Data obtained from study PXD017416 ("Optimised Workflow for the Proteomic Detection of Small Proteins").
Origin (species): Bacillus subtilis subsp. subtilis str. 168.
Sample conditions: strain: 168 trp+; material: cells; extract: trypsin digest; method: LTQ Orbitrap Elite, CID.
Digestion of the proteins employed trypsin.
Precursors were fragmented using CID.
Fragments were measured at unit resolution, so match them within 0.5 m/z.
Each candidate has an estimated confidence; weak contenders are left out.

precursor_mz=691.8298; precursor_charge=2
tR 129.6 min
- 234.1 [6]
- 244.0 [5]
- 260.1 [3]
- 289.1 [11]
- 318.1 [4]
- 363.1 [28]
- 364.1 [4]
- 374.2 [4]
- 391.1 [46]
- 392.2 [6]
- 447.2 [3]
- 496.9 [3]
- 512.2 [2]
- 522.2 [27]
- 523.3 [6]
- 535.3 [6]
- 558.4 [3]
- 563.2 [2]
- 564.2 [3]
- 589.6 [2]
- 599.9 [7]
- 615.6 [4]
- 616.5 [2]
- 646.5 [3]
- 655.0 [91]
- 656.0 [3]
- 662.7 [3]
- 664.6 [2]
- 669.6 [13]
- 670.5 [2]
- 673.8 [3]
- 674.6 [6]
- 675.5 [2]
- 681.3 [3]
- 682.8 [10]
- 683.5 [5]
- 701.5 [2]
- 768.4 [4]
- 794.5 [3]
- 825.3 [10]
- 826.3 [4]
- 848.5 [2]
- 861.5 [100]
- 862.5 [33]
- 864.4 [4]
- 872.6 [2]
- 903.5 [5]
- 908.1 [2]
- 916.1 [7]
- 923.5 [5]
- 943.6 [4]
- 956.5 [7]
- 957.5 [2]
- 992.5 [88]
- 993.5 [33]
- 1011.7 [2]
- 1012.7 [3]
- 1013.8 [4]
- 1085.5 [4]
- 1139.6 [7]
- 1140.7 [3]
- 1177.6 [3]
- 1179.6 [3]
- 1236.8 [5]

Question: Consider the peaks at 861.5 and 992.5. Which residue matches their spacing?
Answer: The match is methionine (M): gap 131.0, residue mass 131.0.

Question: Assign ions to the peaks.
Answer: y2 +LK = 260.1, y4 +FQ = 535.3, y7 +PND = 861.5, y8 +M = 992.5, y9 +F = 1139.6, b1 +[Carbamidomethyl]-W = 244.0, b2 +F = 391.1, b3 +M = 522.2, b6 +PND = 848.5, a2 = 363.1, prec-H2O²⁺ = 682.8, b2 iso1 = 392.2, b3 iso1 = 523.3, y7 iso1 = 862.5, y8 iso1 = 993.5, y9 iso1 = 1140.7

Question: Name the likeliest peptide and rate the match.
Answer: [Carbamidomethyl]-WFMPNDFQLK, probable

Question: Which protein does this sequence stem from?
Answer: Uncharacterized protein YndB (yndB, O31806), residues 38 to 47.

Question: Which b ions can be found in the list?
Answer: b1, b2, b3 and b6.

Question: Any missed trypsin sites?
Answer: Zero missed sites.

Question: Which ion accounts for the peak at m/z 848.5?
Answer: m/z 848.5 is labelled b6, which refers to the first 6 residues (WFMPND), charge 1+.